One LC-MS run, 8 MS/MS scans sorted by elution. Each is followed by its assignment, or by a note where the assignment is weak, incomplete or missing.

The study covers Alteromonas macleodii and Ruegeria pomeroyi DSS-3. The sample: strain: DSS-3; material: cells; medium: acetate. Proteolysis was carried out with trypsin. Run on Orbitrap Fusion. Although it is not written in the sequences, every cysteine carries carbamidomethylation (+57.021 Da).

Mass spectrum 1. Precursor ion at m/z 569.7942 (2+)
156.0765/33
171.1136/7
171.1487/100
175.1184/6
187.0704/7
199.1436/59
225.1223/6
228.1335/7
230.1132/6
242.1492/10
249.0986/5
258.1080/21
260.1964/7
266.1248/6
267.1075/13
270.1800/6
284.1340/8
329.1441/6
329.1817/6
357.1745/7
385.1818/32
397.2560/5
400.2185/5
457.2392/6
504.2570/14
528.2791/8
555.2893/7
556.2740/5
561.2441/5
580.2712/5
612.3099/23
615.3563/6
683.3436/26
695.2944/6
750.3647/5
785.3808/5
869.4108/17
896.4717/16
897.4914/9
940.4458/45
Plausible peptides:
- NPVAQPDLER - tentative
Identified fragments:
y5-NH3 612.3099
y9-NH3 2+ 504.2570
y1 175.1184
y3-NH3 400.2185

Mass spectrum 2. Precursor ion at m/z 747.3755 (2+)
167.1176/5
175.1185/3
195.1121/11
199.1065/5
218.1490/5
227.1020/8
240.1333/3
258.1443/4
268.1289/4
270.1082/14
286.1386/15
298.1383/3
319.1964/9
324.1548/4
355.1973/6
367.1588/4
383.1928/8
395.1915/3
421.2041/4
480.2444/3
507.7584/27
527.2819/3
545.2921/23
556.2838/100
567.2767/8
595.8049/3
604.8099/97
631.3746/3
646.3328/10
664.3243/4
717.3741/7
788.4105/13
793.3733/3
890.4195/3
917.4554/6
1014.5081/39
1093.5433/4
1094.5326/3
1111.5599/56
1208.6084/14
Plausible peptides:
- GDLPPPEAATPETAK - confident
Monoisotopic mass: 1492.7409 Da; Error: -3.0 ppm; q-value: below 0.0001; From protein: Acetyl-coenzyme A carboxylase carboxyl transferase subunit beta (accD, Q5LLV4)
Identified fragments:
y11 2+ 556.2838
y12 2+ 604.8099
y11 1111.5599
y10 1014.5081
y10 2+ 507.7584
y5 545.2921
b3 286.1386
y12 1208.6084
y8 788.4105
int(PP) 195.1121
y6 646.3328
y3 319.1964
int(PE) 227.1020
int(PPEAAT) 567.2767
b4 383.1928
y7 717.3741
y9 917.4554
a4 355.1973
int(TP) 199.1065
y2 218.1490
int(PP-CO) 167.1176
int(PPPE) 421.2041
b3-H2O 268.1289
int(PPE) 324.1548
a3 258.1443
y11-H2O 1093.5433
y12-H2O 2+ 595.8049
int(PEA) 298.1383
b5 480.2444
int(PPEA) 395.1915
y5-H2O 527.2819
y11-NH3 1094.5326

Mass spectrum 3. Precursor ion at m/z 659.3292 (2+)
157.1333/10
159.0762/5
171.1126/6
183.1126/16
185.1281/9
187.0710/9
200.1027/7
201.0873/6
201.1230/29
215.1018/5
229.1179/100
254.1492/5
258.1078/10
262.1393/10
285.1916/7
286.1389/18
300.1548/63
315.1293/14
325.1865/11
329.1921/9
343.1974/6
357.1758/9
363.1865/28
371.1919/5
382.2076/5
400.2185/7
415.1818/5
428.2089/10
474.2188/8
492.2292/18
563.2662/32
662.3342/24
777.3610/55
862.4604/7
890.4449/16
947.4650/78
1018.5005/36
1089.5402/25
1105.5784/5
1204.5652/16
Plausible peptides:
- LDAAGIDVAETDK - confident
Monoisotopic mass: 1316.6460 Da; Error: -1.6 ppm; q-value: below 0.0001; From protein: UDP-N-acetylglucosamine 1-carboxyvinyltransferase (murA, Q5LL90)
Identified fragments:
b2 229.1179
y9 947.4650
b3 300.1548
y7 777.3610
y10 1018.5005
y5 563.2662
a2 201.1230
y3 363.1865
y11 1089.5402
y6 662.3342
y4 492.2292
int(GID) 286.1389
y12 1204.5652
y8 890.4449
int(DAAG) 315.1293
b5 428.2089
y2 262.1393
int(DAA) 258.1078
int(DA) 187.0710
int(AGID) 357.1758
y4-H2O 474.2188
int(AAG) 200.1027
a5 400.2185
int(GI) 171.1126
int(AE) 201.0873
a4 343.1974
int(DVAE) 415.1818
b4 371.1919
int(DA-CO) 159.0762
int(DV) 215.1018

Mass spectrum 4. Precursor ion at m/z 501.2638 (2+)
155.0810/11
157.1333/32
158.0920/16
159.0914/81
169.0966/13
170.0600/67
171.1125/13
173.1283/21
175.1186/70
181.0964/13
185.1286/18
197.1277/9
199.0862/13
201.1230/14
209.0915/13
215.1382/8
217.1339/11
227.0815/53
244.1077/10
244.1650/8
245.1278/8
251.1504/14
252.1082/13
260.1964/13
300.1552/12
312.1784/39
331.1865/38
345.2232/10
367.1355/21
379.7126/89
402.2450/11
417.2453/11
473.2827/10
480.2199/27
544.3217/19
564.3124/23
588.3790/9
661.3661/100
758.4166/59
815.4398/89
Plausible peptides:
- WGPPFIER - confident
Monoisotopic mass: 1000.5131 Da; Error: -0.0 ppm; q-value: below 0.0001; From protein: CAIB/BAIF family protein (SPO0820, Q5LV82)
Identified fragments:
y5 661.3661
y6 2+ 379.7126
y7 815.4398
W immonium 159.0914
y1 175.1186
y6 758.4166
y5 2+ 331.1865
y4 564.3124
y1-NH3 158.0920
int(GP) 155.0810
y3 417.2453
int(PF-CO) 217.1339
b2 244.1077
int(PF) 245.1278

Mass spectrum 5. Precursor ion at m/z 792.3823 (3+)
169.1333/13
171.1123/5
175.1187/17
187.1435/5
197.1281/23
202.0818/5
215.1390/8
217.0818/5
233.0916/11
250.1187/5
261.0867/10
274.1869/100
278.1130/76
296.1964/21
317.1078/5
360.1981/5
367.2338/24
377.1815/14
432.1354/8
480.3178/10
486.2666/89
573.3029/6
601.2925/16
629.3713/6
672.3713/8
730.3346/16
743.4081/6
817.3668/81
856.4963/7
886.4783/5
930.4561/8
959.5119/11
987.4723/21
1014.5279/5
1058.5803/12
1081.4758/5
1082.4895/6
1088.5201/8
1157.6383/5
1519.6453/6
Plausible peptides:
- YNVPVVAISNDDTGISEDPDVR - confident
Monoisotopic mass: 2374.1288 Da; Error: -1.6 ppm; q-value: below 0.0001; From protein: Pterin-binding enzyme domain protein (SPO1863, Q5LSA5)
Identified fragments:
y2 274.1869
y4 486.2666
y7 817.3668
b2 278.1130
int(PVVA) 367.2338
int(VP) 197.1281
int(VPV) 296.1964
y9 987.4723
y1 175.1187
y5 601.2925
y6 730.3346
b3 377.1815
int(VP-CO) 169.1333
int(PVVAI) 480.3178
b2-NH3 261.0867
y8 930.4561
b6 672.3713
int(SNDD) 432.1354
y10 1088.5201
b8 856.4963
b5 573.3029
b7 743.4081
y14 1519.6453
int(SND) 317.1078
a2 250.1187
int(DT) 217.0818
int(SN) 202.0818
int(VA) 171.1123

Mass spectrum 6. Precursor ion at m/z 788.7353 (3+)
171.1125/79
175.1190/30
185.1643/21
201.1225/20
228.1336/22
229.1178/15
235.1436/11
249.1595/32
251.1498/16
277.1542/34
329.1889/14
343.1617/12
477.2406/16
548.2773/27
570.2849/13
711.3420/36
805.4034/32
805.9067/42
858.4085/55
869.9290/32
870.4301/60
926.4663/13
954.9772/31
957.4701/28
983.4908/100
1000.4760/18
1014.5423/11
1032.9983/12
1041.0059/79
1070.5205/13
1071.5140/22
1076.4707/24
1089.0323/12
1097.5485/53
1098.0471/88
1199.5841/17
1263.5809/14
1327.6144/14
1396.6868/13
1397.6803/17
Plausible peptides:
- AVLDGGIEGRPENVVFYATSNR - confident
Monoisotopic mass: 2363.1870 Da; Error: -1.2 ppm; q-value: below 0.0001; From protein: AAA+ ATPase domain-containing protein (SPO2680, Q5LQ16)
Identified fragments:
y18 2+ 983.4908
y20 2+ iso1 1098.0471
y19 2+ 1041.0059
b2 171.1125
y15 2+ iso1 870.4301
y7 858.4085
y20 2+ 1097.5485
y14 2+ iso1 805.9067
y6 711.3420
y15 2+ 869.9290
y14 2+ 805.4034
y17 2+ 954.9772
y1 175.1190
y8 957.4701
y5 548.2773
int(GGI) 228.1336
int(LD-CO) 201.1225
y12 iso1 1397.6803
y4 477.2406
int(LD) 229.1178
y16 2+ 926.4663
y12 1396.6868
int(ENV) 343.1617
y20-NH3 2+ 1089.0323

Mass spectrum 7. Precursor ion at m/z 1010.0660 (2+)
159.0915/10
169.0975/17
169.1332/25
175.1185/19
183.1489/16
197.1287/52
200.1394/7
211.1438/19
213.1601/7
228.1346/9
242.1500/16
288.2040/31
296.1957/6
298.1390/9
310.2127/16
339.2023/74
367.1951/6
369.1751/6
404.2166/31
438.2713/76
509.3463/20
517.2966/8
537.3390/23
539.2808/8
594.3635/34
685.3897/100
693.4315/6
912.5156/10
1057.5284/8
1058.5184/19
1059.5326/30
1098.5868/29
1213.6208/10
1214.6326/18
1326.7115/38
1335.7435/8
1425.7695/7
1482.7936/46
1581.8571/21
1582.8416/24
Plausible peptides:
- VPIQVGVIDWNLPALGAEK - confident
Monoisotopic mass: 2018.1201 Da; Error: -1.3 ppm; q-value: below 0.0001; From protein: DNA-binding response regulator, LuxR family (SPO1566, Q5LT48)
Identified fragments:
y7 685.3897
b4 438.2713
int(PIQ) 339.2023
b2 197.1287
y14 1482.7936
y12 1326.7115
b6 594.3635
y4 404.2166
y10 1098.5868
a2 169.1332
b5 537.3390
y15 1581.8571
a5 509.3463
int(PI) 211.1438
int(PA) 169.0975
int(PI-CO) 183.1489
b3 310.2127
int(IQ) 242.1500
W immonium 159.0915
y9 912.5156
y11 1213.6208
int(QV) 228.1346
int(PALGAE) 539.2808
y5 517.2966
y13 1425.7695
int(QV-CO) 200.1394
int(VI) 213.1601
b7 693.4315

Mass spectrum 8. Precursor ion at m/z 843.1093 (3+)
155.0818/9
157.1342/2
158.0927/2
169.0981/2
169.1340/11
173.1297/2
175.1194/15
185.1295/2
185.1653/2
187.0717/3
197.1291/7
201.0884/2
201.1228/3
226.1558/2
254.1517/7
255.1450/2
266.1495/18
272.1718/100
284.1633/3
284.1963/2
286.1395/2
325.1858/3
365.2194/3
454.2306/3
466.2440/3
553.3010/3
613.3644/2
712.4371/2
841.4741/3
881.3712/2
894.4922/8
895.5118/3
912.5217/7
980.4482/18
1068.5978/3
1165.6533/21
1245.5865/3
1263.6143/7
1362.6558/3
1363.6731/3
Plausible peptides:
- KDGNFGFDVPVSVPGVAEVLLDPR - fairly confident
Monoisotopic mass: 2526.3118 Da; Error: -2.3 ppm; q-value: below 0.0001; From protein: Phosphoenolpyruvate carboxykinase (ATP) (pckA, Q5LVJ2)
Identified fragments:
y2 272.1718
y11 1165.6533
b9 980.4482
y1 175.1194
int(VP-CO) 169.1340
int(PG) 155.0818
y8-H2O 894.4922
int(VPG) 254.1517
y8 912.5217
b12 1263.6143
int(VP) 197.1291
int(PGVAE) 454.2306
int(PGVAEV) 553.3010
b12-H2O 1245.5865
int(PGVA) 325.1858
y10 1068.5978
b13 1362.6558
y7 841.4741
b8 881.3712
y6 712.4371
y2-NH3 255.1450
y5 613.3644
int(AE) 201.0884
y1-NH3 158.0927